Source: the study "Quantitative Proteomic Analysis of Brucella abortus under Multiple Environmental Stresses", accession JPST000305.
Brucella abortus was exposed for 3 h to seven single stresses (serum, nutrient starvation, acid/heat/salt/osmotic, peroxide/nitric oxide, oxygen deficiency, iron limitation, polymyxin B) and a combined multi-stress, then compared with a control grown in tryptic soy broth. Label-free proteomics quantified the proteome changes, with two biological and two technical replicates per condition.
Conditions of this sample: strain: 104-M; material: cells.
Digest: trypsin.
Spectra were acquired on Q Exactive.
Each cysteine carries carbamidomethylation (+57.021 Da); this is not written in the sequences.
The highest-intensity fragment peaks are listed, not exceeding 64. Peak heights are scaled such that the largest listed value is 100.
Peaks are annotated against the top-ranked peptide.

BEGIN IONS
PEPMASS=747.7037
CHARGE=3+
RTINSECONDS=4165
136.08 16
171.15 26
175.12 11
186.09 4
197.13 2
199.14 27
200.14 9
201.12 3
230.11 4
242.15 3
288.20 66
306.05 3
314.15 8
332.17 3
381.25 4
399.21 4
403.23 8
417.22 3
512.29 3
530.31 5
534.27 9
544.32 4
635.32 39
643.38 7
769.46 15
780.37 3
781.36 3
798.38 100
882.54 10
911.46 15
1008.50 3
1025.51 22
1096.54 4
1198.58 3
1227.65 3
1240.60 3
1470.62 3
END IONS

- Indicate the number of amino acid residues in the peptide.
  The peptide is 20 residues long.

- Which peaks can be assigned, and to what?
  175.12 (y1 +R), 288.20 (y2 +L), 403.23 (y3 +D), 534.27 (y4 +M), 635.32 (y5 +T), 798.38 (y6 +Y), 911.46 (y7 +I), 1025.51 (y8 +N), 1096.54 (y9 +A), 1240.60 (y11 +GS), 199.14 (b2 +VV), 417.22 (b4 +MS), 530.31 (b5 +L), 643.38 (b6 +L), 780.37 (y6-H2O), 781.36 (y6-NH3), 1008.50 (y8-NH3), 399.21 (b4-H2O), 512.29 (b5-H2O), 1198.58 (b12-H2O), 171.15 (a2), 186.09 (int AN), 201.12 (int SL), 242.15 (int LQ), 314.15 (int MSL-H2O), 332.17 (int MSL), 136.08 (imm. Y)

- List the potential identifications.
  1. VVMSLLQDDGSANIYTMDLR 99%

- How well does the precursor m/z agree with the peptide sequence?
  +3.4 ppm, based on a calculated m/z of 747.7012.

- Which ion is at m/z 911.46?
  The peak at m/z 911.46 comes from y7, that is, the last 7 residues (IYTMDLR), charge 1+.